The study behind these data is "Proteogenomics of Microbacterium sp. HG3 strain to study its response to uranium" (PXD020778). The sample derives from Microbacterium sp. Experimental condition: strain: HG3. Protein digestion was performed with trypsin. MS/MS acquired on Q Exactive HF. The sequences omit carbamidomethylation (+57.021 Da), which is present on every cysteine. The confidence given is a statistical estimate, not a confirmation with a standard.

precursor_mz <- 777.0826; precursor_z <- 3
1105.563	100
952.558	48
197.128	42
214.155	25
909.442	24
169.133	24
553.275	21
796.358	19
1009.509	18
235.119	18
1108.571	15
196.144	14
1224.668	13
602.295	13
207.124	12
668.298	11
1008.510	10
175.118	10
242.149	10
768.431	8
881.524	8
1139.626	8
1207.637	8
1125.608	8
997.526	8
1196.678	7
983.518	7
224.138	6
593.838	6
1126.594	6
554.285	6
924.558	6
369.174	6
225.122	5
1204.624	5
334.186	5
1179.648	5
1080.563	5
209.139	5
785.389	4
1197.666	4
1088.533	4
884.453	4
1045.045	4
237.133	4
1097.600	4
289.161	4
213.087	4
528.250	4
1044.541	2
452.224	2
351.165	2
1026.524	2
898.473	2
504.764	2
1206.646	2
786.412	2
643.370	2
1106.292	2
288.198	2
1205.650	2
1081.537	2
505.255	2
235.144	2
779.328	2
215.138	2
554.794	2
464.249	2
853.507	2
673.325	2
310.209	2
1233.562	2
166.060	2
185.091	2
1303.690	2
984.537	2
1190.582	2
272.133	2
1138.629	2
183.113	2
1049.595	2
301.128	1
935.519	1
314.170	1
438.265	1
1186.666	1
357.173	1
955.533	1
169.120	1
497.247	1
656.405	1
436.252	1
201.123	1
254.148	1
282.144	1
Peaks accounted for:
- 175.12: y1+
- 289.16: y2+
- 452.22: y3+
- 553.28: y4+
- 668.30: y5+
- 796.36: y6+
- 909.44: y7+
- 1008.51: y8+
- 504.76: y8++
- 1105.56: y9+
- 1204.62: y10+
- 1303.69: y11+
- 1044.54: y18++
- 242.15: b2+
- 898.47: b8+
- 1026.52: b9+
- 1125.61: b10+
- 1224.67: b11+
- 272.13: y2-NH3+
- 779.33: y6-NH3+
- 1088.53: y9-NH3+
- 224.14: b2-H2O+
- 225.12: b2-NH3+
- 282.14: b3-NH3+
- 369.17: b4-NH3+
- 1009.51: b9-NH3+
- 505.26: b9-NH3++
- 1108.57: b10-NH3+
- 554.79: b10-NH3++
- 1206.65: b11-H2O+
- 1207.64: b11-NH3+
- 214.16: a2+
- 1097.60: a10+
- 1196.68: a11+
- 169.13: internal VP-CO
- 183.11: internal SL-H2O
- 197.13: internal VP
- 201.12: internal SL
- 310.21: internal PVI
- 357.17: internal EQV
- 528.25: internal NREQ
- 1045.05: y18++ M+1
Peptide: QLGSLNREQVVPVIQDTYNR (confidence 0.40); QLGSINREQVVPVIQDTYNR (confidence 0.40); QLGSLNREQVVPVLQDTYNR (confidence 0.15)
These differ only by I and L, which have the same mass.
Apparently also in the isolation window: NLRDVAVLAPHVYS, charge 2, m/z 777.43; its peaks: y5+ 602.30, y6+ 673.33, b7+ 768.43, y7+ 786.41, b8+ 881.52, b9+ 952.56, b11+ 1186.67